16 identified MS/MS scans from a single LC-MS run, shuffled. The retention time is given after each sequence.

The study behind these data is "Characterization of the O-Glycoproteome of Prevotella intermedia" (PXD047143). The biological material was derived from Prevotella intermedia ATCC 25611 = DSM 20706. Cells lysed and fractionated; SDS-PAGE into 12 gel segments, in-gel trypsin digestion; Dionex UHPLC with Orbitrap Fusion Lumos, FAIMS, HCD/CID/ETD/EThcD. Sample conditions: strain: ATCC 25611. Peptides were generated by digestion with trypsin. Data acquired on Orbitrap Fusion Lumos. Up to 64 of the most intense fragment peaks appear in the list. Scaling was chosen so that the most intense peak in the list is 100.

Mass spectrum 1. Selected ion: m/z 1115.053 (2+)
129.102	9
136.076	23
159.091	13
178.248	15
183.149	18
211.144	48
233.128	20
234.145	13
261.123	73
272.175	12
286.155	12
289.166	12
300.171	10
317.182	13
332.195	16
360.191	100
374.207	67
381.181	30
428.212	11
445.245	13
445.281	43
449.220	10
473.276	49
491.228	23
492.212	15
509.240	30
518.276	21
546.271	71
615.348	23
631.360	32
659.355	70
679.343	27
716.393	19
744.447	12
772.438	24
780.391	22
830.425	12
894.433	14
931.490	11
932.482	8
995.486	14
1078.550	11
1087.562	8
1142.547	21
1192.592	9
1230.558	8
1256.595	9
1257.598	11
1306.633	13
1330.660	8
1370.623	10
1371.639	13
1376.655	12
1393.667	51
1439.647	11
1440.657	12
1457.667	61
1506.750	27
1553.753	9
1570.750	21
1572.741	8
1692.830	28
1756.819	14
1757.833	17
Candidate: IPYVWISNNFTNTGIQM[Oxidation]SK, confident, 99%
Matched peaks: 360.191 [internal PYV], 261.123 [internal PY], 546.271 [internal PYVW], 659.355 [b5], 374.207 [b3], 1457.667 [y13], 1393.667 [y13-CH4SO], 473.276 [b4], 211.144 [b2], 445.281 [a4], 631.360 [a5], 381.181 [y3], 509.240 [y4], 1692.830 [y15-CH4SO], 679.343 [y6], 1506.750 [y14-CH4SO], 772.438 [b6], 615.348 [y6-CH4SO], 136.076 [imm. Y], 491.228 [y4-H2O], 780.391 [y7], 1570.750 [y14], 1142.547 [y10], 233.128 [internal PY-CO], 716.393 [y7-CH4SO], 183.149 [a2], 1757.833 [y15 isotope], 492.212 [y4-NH3], 995.486 [y9], 1756.819 [y15], 894.433 [y8], 159.091 [imm. W], 1306.633 [y12-CH4SO], 317.182 [y3-CH4SO], 234.145 [y2], 272.175 [internal WI-CO], 1440.657 [y13-H2O isotope], 744.447 [a6], 286.155 [internal VW], 1257.598 [y11 isotope], 1078.550 [y10-CH4SO], 1439.647 [y13-H2O], 449.220 [internal YVW], 300.171 [internal WI], 1370.623 [y12], 1256.595 [y11], 1192.592 [y11-CH4SO], 129.102 [y1-H2O], 1087.562 [b9]
RT: 49.0 min

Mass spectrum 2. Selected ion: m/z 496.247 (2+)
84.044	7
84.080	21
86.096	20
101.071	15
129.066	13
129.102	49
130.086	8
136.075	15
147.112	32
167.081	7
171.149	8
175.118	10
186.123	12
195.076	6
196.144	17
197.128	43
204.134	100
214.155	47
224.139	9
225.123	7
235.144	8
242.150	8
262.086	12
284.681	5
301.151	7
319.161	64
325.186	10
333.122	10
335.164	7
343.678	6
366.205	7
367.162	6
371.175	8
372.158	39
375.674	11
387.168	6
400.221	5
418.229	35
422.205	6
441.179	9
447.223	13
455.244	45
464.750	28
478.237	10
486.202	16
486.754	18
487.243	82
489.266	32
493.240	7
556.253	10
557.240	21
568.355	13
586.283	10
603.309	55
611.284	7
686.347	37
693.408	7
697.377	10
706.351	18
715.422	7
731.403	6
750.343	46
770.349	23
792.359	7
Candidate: QIM[Oxidation]NAVDGK, confident, 99%
Matched peaks: 204.134 [y2], 487.243 [p-H2O++], 319.161 [y3], 603.309 [y6], 129.102 [y1-H2O], 214.155 [a2], 750.343 [y7], 372.158 [b3-NH3], 686.347 [y7-CH4SO], 418.229 [y4], 489.266 [y5], 147.112 [y1], 770.349 [b7-H2O], 557.240 [b5-NH3], 84.080 [imm. K-NH3], 86.096 [imm. L/I], 486.202 [b4-NH3], 101.071 [a1], 186.123 [y2-H2O], 262.086 [internal M[Oxidation]N], 375.674 [y7++], 325.186 [b3-CH4SO], 586.283 [y6-NH3], 333.122 [internal M[Oxidation]NA], 556.253 [b5-H2O], 224.139 [b2-H2O], 371.175 [b3-H2O], 130.086 [y1-NH3], 242.150 [b2], 84.044 [imm. Q-NH3], 225.123 [b2-NH3], 301.151 [y3-H2O], 367.162 [y7-NH3++], 343.678 [y7-CH4SO++], 400.221 [y4-H2O]
RT: 20.5 min

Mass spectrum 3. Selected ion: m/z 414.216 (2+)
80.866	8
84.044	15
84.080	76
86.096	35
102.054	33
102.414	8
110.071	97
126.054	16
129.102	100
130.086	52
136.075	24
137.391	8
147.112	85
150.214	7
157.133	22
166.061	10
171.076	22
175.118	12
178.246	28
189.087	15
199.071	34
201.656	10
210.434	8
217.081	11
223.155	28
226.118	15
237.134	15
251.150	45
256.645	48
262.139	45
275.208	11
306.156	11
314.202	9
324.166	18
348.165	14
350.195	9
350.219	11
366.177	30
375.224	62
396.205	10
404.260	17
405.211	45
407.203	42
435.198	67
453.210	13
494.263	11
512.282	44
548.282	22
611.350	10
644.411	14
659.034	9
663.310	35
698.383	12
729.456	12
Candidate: ESVHLDK, confident, 99%
Matched peaks: 129.102 [y1-H2O], 110.071 [imm. H], 147.112 [y1], 84.080 [imm. K-NH3], 435.198 [b4-H2O], 375.224 [y3], 130.086 [y1-NH3], 256.645 [y4++], 251.150 [internal HL], 405.211 [p-H2O++], 262.139 [y2], 512.282 [y4], 663.310 [b6-H2O], 86.096 [imm. L/I], 199.071 [b2-H2O], 102.054 [a1], 366.177 [internal HLD], 223.155 [internal HL-CO], 548.282 [b5-H2O], 324.166 [internal SVH], 84.044 [imm. E-H2O], 237.134 [internal VH], 189.087 [a2], 453.210 [b4], 698.383 [y6], 350.219 [internal VHL], 217.081 [b2], 306.156 [internal SVH-H2O], 611.350 [y5]
RT: 19.8 min

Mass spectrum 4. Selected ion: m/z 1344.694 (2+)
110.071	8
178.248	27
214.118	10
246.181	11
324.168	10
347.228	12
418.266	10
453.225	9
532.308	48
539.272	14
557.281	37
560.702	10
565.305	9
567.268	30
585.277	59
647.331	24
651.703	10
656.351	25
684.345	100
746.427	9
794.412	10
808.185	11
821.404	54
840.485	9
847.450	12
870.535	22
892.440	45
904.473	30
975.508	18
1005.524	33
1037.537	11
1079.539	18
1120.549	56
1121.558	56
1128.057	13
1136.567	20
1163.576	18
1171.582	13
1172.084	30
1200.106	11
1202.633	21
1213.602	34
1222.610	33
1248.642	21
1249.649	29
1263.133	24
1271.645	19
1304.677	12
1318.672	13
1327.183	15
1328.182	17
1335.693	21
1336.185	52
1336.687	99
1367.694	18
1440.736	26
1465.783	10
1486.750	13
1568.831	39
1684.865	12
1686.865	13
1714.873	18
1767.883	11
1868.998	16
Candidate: VNFSHVHAIDKHTNLAGSIDNATVK, confident, 99%
Matched peaks: 684.345 [b6], 1336.687 [p-NH3++ isotope], 585.277 [b5], 1121.558 [b10 isotope], 1120.549 [b10], 821.404 [b7], 1336.185 [p-NH3++], 532.308 [y5], 892.440 [b8], 1568.831 [y15], 557.281 [a5], 1213.602 [b23-NH3++], 1005.524 [b9], 1172.084 [b22++ isotope], 904.473 [y9], 567.268 [b5-H2O], 1249.649 [b11 isotope], 1440.736 [y14], 656.351 [a6], 647.331 [y6], 1263.133 [b24-NH3++], 1248.642 [b11], 1335.693 [p-H2O++], 1202.633 [y12], 1271.645 [b24++], 1367.694 [b12-H2O], 975.508 [y10], 1171.582 [b22++], 1486.750 [b13], 347.228 [y3], 847.450 [y8], 1767.883 [b16-NH3], 246.181 [y2], 214.118 [b2], 418.266 [y4], 324.168 [internal SHV], 110.071 [imm. H]
RT: 30.8 min

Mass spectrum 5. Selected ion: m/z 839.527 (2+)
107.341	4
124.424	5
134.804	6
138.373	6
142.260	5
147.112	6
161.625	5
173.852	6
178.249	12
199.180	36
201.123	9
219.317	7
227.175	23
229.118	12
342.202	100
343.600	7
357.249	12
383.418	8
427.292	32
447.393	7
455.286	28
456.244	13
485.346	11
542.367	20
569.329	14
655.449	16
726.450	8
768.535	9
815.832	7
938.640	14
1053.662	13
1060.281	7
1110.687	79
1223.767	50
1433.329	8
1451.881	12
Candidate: LLDIIGDVALIGKPIK, confident, 99%
Matched peaks: 342.202 [b3], 1110.687 [y11], 1223.767 [y12], 199.180 [a2], 427.292 [a4], 455.286 [b4], 227.175 [b2], 542.367 [y5], 655.449 [y6], 938.640 [y9], 1053.662 [y10], 229.118 [internal LD], 1451.881 [y14], 357.249 [y3], 485.346 [y4], 768.535 [y7], 201.123 [internal LD-CO], 726.450 [y14++], 147.112 [y1]
RT: 52.1 min

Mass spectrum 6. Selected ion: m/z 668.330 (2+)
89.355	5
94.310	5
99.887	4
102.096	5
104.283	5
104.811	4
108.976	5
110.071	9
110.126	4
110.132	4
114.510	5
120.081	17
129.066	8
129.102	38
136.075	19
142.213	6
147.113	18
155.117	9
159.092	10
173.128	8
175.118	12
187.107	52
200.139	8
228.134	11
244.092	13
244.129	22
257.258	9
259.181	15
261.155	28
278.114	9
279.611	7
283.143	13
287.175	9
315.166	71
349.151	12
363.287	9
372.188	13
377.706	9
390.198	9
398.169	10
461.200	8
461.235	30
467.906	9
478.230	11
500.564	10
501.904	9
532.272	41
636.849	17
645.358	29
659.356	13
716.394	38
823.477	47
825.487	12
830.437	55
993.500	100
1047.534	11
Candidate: AGDVYNALAAENK, confident, 99%
Matched peaks: 993.500 [y9], 830.437 [y8], 532.272 [y5], 129.102 [y1-H2O], 716.394 [y7], 461.235 [y4], 645.358 [y6], 261.155 [y2], 244.129 [y2-NH3], 136.075 [imm. Y], 147.113 [y1], 372.188 [y3-H2O], 244.092 [b3], 349.151 [internal YNA], 278.114 [internal YN], 390.198 [y3], 129.066 [b2]
RT: 35.6 min

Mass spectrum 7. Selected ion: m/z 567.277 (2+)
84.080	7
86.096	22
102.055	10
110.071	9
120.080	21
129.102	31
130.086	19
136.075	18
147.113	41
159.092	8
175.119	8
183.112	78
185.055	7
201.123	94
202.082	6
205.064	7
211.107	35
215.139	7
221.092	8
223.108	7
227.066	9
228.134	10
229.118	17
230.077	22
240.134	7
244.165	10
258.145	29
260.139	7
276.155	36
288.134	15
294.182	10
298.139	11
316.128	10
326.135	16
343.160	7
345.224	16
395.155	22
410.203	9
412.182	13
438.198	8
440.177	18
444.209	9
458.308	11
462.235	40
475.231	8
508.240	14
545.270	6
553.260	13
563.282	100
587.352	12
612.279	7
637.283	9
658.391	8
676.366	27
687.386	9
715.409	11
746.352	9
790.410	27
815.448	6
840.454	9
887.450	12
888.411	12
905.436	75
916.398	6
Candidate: EVDNITWEK, confident, 99%
Matched peaks: 563.282 [y4], 201.123 [a2], 905.436 [y7], 147.113 [y1], 462.235 [y3], 276.155 [y2], 211.107 [b2-H2O], 129.102 [y1-H2O], 258.145 [y2-H2O], 676.366 [y5], 790.410 [y6], 86.096 [imm. L/I], 230.077 [internal DN], 130.086 [y1-NH3], 440.177 [b4-H2O], 229.118 [b2], 326.135 [b3-H2O], 288.134 [internal TW], 553.260 [b5-H2O], 888.411 [y7-NH3], 316.128 [internal WE], 228.134 [internal NI], 102.055 [a1], 444.209 [internal DNIT], 159.092 [imm. W], 215.139 [internal IT], 343.160 [internal DNI], 84.080 [imm. K-NH3], 260.139 [internal TW-CO], 545.270 [y4-H2O], 202.082 [internal DN-CO]
RT: 32.4 min

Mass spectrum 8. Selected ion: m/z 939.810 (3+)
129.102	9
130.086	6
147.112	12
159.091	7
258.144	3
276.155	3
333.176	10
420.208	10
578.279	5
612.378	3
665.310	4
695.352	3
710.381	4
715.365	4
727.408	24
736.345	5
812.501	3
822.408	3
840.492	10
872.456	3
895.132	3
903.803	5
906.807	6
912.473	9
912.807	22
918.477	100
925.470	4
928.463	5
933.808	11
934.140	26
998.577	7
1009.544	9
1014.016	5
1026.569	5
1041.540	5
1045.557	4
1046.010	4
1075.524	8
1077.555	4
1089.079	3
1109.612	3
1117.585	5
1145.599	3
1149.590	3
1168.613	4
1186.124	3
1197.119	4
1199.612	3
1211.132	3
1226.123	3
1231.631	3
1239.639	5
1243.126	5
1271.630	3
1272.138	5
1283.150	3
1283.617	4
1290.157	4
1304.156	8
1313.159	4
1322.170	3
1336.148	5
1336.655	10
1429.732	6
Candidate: RLVSGVDIWM[Oxidation]NTPTRPLEASGTSGEK, confident, 99%
Matched peaks: 918.477 [p-CH4SO+++], 934.140 [p-NH3+++], 727.408 [b7], 147.112 [y1], 933.808 [p-H2O+++], 840.492 [b8], 1336.655 [b25++ isotope], 420.208 [y4], 333.176 [y3], 129.102 [y1-H2O], 1009.544 [b9-NH3], 1075.524 [y11], 998.577 [a9], 159.091 [imm. W], 130.086 [y1-NH3], 1429.732 [y14], 1041.540 [b18++], 1272.138 [b24++ isotope], 578.279 [y6], 1014.016 [y19-CH4SO++], 736.345 [y8], 1243.126 [b23++], 1336.148 [b25++], 1026.569 [b9], 715.365 [y14++], 710.381 [b7-NH3], 665.310 [y7], 1046.010 [y19++], 258.144 [y2-H2O], 612.378 [b6], 276.155 [y2], 812.501 [a8], 1231.631 [y12], 1199.612 [b22++], 1271.630 [b24++], 1109.612 [b10-CH4SO]
RT: 37.5 min

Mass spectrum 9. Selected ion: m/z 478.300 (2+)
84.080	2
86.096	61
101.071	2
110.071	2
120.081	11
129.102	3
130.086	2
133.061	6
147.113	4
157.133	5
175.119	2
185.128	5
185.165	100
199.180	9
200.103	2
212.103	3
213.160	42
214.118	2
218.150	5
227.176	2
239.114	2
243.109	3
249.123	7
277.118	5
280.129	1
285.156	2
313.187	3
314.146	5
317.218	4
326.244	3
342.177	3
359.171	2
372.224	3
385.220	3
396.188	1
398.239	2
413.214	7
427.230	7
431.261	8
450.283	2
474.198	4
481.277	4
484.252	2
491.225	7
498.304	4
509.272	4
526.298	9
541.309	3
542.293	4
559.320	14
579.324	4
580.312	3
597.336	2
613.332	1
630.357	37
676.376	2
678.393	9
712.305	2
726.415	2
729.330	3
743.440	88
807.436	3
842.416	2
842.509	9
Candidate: LVLAQNVAK, confident, 99%
Matched peaks: 185.165 [a2], 743.440 [y7], 86.096 [imm. L/I], 213.160 [b2], 630.357 [y6], 559.320 [y5], 842.509 [y8], 431.261 [y4], 413.214 [internal AQNV], 427.230 [internal LAQN], 314.146 [internal AQN], 185.128 [internal LA], 157.133 [internal LA-CO], 218.150 [y2], 542.293 [y5-NH3], 317.218 [y3], 147.113 [y1], 129.102 [y1-H2O], 313.187 [internal LAQ], 326.244 [b3], 243.109 [internal QN], 342.177 [internal QNV], 372.224 [y7++], 101.071 [imm. Q], 200.103 [internal AQ], 214.118 [internal NV], 726.415 [y7-NH3], 84.080 [imm. K-NH3], 285.156 [internal NVA], 130.086 [y1-NH3], 613.332 [y6-NH3]
Further peaks fit a co-eluting peptide: FEVEFKR [z=2] - 175.119 [y1], 277.118 [b2], 450.283 [y3], 579.324 [y4], 678.393 [y5], 807.436 [y6]
RT: 29.0 min

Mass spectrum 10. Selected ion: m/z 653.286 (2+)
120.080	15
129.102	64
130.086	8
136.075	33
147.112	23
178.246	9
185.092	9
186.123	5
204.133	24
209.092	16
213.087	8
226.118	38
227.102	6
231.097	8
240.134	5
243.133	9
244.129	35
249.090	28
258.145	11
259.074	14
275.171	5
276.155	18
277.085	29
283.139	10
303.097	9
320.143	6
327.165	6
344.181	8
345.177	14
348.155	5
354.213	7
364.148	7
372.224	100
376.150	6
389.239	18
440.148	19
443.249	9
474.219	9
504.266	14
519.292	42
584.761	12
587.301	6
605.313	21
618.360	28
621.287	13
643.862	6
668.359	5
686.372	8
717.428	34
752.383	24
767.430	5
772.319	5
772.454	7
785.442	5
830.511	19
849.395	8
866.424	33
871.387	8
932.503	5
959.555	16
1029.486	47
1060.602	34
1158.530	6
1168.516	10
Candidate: M[Oxidation]EYNFTDIEK, confident, 99%
Matched peaks: 129.102 [y1-H2O], 1029.486 [y8], 866.424 [y7], 136.075 [imm. Y], 277.085 [b2], 249.090 [a2], 752.383 [y6], 147.112 [y1], 605.313 [y5], 440.148 [b3], 389.239 [y3], 276.155 [y2], 120.080 [imm. F], 259.074 [b2-H2O], 504.266 [y4], 621.287 [p-CH4SO++], 258.145 [y2-H2O], 849.395 [y7-NH3], 213.087 [b2-CH4SO], 130.086 [y1-NH3], 364.148 [internal FTD], 1158.530 [y9], 587.301 [y5-H2O], 376.150 [b3-CH4SO]
RT: 36.1 min

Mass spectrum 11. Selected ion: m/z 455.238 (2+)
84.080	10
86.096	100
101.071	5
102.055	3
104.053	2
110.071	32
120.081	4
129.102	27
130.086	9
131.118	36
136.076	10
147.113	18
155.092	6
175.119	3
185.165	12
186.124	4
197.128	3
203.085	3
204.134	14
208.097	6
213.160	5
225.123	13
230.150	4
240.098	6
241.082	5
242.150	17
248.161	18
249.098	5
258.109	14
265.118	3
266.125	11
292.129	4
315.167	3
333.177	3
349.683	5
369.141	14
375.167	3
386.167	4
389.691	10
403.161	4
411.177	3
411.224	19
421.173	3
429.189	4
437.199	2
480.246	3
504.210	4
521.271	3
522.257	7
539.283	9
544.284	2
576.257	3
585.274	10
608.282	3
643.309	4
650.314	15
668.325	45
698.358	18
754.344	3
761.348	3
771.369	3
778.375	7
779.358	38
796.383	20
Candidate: LQEQYTK, confident, 99%
Matched peaks: 86.096 [imm. L/I], 668.325 [y5], 779.358 [y6-NH3], 129.102 [y1-H2O], 796.383 [y6], 411.224 [y3], 147.113 [y1], 248.161 [y2], 242.150 [b2], 650.314 [y5-H2O], 258.109 [internal QE], 225.123 [b2-NH3], 389.691 [y6-H2O++], 84.080 [imm. K-NH3], 136.076 [imm. Y], 130.086 [y1-NH3], 539.283 [y4], 522.257 [y4-NH3], 778.375 [y6-H2O], 240.098 [internal QE-H2O], 101.071 [imm. Q], 386.167 [internal QEQ], 292.129 [internal QY], 403.161 [internal EQY-H2O], 230.150 [y2-H2O], 421.173 [internal EQY], 102.055 [imm. E], 521.271 [y4-H2O], 265.118 [internal YT]
RT: 20.7 min

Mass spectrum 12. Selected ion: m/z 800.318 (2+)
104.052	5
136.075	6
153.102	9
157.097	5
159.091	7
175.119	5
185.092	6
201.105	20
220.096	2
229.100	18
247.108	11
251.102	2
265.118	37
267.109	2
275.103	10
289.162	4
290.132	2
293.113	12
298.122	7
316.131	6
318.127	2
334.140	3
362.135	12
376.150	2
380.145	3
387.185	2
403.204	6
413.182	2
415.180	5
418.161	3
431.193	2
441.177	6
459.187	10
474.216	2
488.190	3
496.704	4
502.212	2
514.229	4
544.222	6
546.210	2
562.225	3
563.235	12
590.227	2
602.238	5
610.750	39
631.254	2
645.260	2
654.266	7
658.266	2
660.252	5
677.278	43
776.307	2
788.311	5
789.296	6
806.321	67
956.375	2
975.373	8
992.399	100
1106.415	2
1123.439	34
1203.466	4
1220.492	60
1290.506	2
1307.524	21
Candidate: EYSPMWENC[Carbamidomethyl]NNR, confident, 99%
Matched peaks: 992.399 [y7], 806.321 [y6], 1220.492 [y9], 677.278 [y5], 610.750 [y9++], 265.118 [a2], 1123.439 [y8], 1307.524 [y10], 201.105 [internal PM-CO], 229.100 [internal PM], 563.235 [y4], 293.113 [b2], 362.135 [b3-H2O], 459.187 [b4-H2O], 275.103 [b2-H2O], 975.373 [y7-NH3], 159.091 [imm. W], 654.266 [y10++], 789.296 [y6-NH3], 185.092 [internal SP], 316.131 [internal WE], 403.204 [y3], 136.075 [imm. Y], 544.222 [internal PMWE], 104.052 [imm. M], 415.180 [internal PMW], 157.097 [internal SP-CO], 175.119 [y1], 788.311 [y6-H2O], 660.252 [y5-NH3], 602.238 [y9-NH3++], 1203.466 [y9-NH3], 496.704 [y7++], 289.162 [y2], 488.190 [y7-NH3++], 562.225 [y8++], 380.145 [b3], 1106.415 [y8-NH3], 318.127 [internal MW], 776.307 [b6-H2O], 251.102 [internal YS], 502.212 [internal SPMW], 1290.506 [y10-NH3], 645.260 [y10-H2O++], 290.132 [internal MW-CO], 546.210 [y4-NH3], 590.227 [b5-H2O], 658.266 [internal PMWEN]
RT: 32.5 min

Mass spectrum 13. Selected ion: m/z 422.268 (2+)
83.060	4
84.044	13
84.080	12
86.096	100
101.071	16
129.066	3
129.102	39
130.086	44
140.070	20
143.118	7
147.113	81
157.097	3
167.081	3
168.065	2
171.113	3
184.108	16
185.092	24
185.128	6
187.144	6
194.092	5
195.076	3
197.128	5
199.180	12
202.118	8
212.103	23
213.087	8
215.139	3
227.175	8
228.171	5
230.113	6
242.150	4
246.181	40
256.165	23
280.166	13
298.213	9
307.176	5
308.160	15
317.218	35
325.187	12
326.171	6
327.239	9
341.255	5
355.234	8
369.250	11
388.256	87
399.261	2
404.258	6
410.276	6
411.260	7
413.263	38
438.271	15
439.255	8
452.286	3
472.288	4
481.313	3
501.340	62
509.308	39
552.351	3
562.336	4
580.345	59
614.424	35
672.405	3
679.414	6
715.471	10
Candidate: QTLLAAVK, confident, 99%
Matched peaks: 86.096 [imm. L/I], 388.256 [y4], 147.113 [y1], 501.340 [y5], 580.345 [b6-H2O], 130.086 [y1-NH3], 246.181 [y2], 129.102 [y1-H2O], 509.308 [b5-H2O], 413.263 [p-H2O++], 317.218 [y3], 614.424 [y6], 256.165 [internal LAA], 212.103 [b2-H2O], 101.071 [a1], 438.271 [b4-H2O], 84.044 [imm. Q-NH3], 325.187 [b3-H2O], 199.180 [internal LL-CO], 84.080 [imm. K-NH3], 369.250 [internal LLAA], 715.471 [y7], 298.213 [internal LLA], 202.118 [a2], 213.087 [b2-NH3], 355.234 [internal LAAV], 227.175 [internal LL], 439.255 [b4-NH3], 143.118 [internal AV-CO], 185.128 [internal LA], 679.414 [b7-H2O], 326.171 [b3-NH3], 230.113 [b2], 187.144 [internal TL-CO], 228.171 [y2-H2O], 197.128 [internal TL-H2O], 242.150 [internal AAV], 171.113 [internal AV], 215.139 [internal TL], 399.261 [internal TLLA]
RT: 31.2 min

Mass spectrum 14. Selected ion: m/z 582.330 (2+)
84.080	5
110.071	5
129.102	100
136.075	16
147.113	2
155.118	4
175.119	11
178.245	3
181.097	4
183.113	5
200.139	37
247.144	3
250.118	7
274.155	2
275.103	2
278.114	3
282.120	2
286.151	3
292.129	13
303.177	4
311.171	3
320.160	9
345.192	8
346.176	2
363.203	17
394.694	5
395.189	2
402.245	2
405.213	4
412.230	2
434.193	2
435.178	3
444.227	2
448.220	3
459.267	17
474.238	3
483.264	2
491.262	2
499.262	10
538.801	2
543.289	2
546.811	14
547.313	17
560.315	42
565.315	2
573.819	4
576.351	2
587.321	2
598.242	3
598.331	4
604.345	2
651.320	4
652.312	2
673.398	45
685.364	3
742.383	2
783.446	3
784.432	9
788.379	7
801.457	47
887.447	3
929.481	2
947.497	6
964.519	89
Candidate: AKYQLTGVQR, confident, 99%
Matched peaks: 964.519 [y8], 801.457 [y7], 673.398 [y6], 560.315 [y5], 200.139 [b2], 547.313 [y9++ isotope], 459.267 [y4], 363.203 [b3], 136.075 [imm. Y], 546.811 [y9++], 292.129 [internal YQ], 175.119 [y1], 784.432 [y7-NH3], 345.192 [b3-H2O], 947.497 [y8-NH3], 84.080 [imm. K-NH3], 183.113 [b2-NH3], 303.177 [y2], 573.819 [p-NH3++], 405.213 [internal YQL], 783.446 [y7-H2O], 474.238 [b4-NH3], 286.151 [y2-NH3], 543.289 [y5-NH3], 604.345 [b5], 491.262 [b4], 402.245 [y3], 587.321 [b5-NH3], 346.176 [b3-NH3], 576.351 [a5]
RT: 23.9 min

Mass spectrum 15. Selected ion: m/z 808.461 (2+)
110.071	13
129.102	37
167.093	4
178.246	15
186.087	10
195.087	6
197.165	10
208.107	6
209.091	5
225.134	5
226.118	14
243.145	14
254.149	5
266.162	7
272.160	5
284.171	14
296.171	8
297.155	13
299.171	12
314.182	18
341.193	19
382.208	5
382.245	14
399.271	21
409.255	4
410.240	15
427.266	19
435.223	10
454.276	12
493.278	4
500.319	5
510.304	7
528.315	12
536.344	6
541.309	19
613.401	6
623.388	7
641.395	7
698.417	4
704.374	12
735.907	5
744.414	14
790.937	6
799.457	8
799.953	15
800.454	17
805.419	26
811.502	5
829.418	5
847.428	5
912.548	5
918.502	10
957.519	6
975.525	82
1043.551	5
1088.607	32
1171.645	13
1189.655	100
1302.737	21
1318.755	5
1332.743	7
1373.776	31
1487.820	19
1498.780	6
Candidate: KNAITLGLTYSLGHK, confident, 99%
Matched peaks: 1189.655 [y11], 975.525 [y9], 129.102 [y1-H2O], 1088.607 [y10], 1373.776 [y13], 805.419 [y7], 399.271 [a4], 1302.737 [y12], 541.309 [y5], 341.193 [y3], 427.266 [b4], 1487.820 [y14], 314.182 [b3], 800.454 [p-NH3++ isotope], 799.953 [p-NH3++], 410.240 [b4-NH3], 243.145 [b2], 744.414 [y14++], 284.171 [y2], 226.118 [b2-NH3], 1171.645 [y11-H2O], 297.155 [b3-NH3], 110.071 [imm. H], 528.315 [b5], 299.171 [internal NAI], 704.374 [y6], 454.276 [y4], 186.087 [internal NA], 918.502 [y8], 435.223 [internal GLTY], 296.171 [b3-H2O], 799.457 [p-H2O++], 510.304 [b5-H2O], 641.395 [b6], 1332.743 [b13], 266.162 [y2-H2O], 623.388 [b6-H2O], 957.519 [y9-H2O], 613.401 [a6], 195.087 [internal GH], 254.149 [internal TLG-H2O], 811.502 [b8], 735.907 [y14-NH3++], 272.160 [internal TLG], 912.548 [b9], 225.134 [b2-H2O], 500.319 [a5], 167.093 [internal GH-CO], 409.255 [b4-H2O], 698.417 [b7]
RT: 33.9 min

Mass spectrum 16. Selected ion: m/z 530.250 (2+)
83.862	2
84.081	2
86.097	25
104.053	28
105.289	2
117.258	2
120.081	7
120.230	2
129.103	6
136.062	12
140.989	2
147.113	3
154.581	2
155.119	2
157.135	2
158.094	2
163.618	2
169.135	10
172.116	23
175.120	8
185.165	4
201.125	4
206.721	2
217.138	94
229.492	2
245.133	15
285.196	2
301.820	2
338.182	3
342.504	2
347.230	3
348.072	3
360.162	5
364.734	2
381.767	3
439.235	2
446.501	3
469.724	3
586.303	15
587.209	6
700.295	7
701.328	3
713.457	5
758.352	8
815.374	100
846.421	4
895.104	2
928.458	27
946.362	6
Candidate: MLGGDFTYR, confident, 99%
Matched peaks: 815.374 [y7], 217.138 [a2], 104.053 [imm. M], 928.458 [y8], 86.097 [imm. L/I], 245.133 [b2], 586.303 [y4], 758.352 [y6], 175.120 [y1], 120.081 [imm. F], 338.182 [y2], 701.328 [y5], 439.235 [y3], 158.094 [y1-NH3]
RT: 36.1 min